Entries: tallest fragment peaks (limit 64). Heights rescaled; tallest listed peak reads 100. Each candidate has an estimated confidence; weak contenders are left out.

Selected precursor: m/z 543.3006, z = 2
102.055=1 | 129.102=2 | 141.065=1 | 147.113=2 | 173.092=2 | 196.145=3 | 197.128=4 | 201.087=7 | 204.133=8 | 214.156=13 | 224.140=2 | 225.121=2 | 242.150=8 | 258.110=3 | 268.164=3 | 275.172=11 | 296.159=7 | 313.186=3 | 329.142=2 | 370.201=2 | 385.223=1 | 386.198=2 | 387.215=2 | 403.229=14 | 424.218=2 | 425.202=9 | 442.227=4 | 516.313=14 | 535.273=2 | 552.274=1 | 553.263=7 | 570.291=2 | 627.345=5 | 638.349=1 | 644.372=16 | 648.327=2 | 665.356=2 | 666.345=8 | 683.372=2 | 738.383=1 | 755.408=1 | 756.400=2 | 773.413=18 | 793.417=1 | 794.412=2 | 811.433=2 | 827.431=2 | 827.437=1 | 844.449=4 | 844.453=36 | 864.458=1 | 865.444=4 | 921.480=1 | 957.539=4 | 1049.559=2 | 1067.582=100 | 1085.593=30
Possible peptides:
* QLAEQIQAGK: 99%
Mods: none; Molecular formula: C46H80N14O16; Monoisotopic mass: 1084.5877 Da; Explained intensity: 67%; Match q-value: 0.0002; Order not shown by the fragments: none
Marked peaks: [(844.453, "y8"), (1085.593, "precursor"), (773.413, "y7"), (644.372, "y6"), (516.313, "y5"), (403.229, "y4"), (214.156, "a2"), (275.172, "y3"), (425.202, "b4-17"), (666.345, "b6-17"), (242.150, "b2"), (204.133, "y2"), (201.087, "internal AE"), (553.263, "b5-17"), (296.159, "b3-17"), (627.345, "y6-17"), (865.444, "b8-17"), (442.227, "b4"), (957.539, "y9"), (313.186, "b3"), (258.110, "internal EQ"), (224.140, "b2-18"), (386.198, "y4-17"), (424.218, "b4-18"), (147.113, "y1"), (827.431, "y8-17"), (570.291, "b5"), (665.356, "b6-18"), (129.102, "y1-18"), (794.412, "b7-17"), (225.121, "b2-17"), (756.400, "y7-17"), (387.215, "y7^2"), (811.433, "b7"), (173.092, "internal AE-28"), (683.372, "b6"), (864.458, "b8-18"), (102.055, "Imm-E"), (921.480, "b9-18"), (793.417, "b7-18"), (552.274, "b5-18"), (755.408, "y7-18")]

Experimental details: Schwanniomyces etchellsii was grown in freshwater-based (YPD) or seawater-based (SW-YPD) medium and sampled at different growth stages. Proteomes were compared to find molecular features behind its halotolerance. Sample conditions: organism: Schwanniomyces etchellsii; strain: CECT 11406; material: yeast cells. The digestion used trypsin. Source instrument: TripleTOF 6600+.